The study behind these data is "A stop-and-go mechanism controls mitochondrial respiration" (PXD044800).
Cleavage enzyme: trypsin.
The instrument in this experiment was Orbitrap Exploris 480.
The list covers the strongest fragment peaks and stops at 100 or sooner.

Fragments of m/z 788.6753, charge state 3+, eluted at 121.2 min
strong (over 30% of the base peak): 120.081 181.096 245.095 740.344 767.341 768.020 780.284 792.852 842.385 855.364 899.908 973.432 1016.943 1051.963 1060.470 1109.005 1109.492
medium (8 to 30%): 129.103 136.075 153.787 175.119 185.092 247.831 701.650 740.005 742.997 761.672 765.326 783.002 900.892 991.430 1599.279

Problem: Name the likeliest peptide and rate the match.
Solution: M(ox)PSSFDVTERDLDDMTFGER 0.99

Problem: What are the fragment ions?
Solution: imm. F (120.081), y1 (175.119), y3^2 (181.096), internal PS (185.092), b2 (245.095), y6 (740.344), p-CH4SO^3 (767.341), p-NH3^3 (783.002), y13^2 (792.852), y14^2 (842.385), y7 (855.364), y15^2 (899.908), y16^2 (973.432), y17^2 (1016.943), y18-NH3^2 (1051.963), y18^2 (1060.470), y19^2 (1109.005)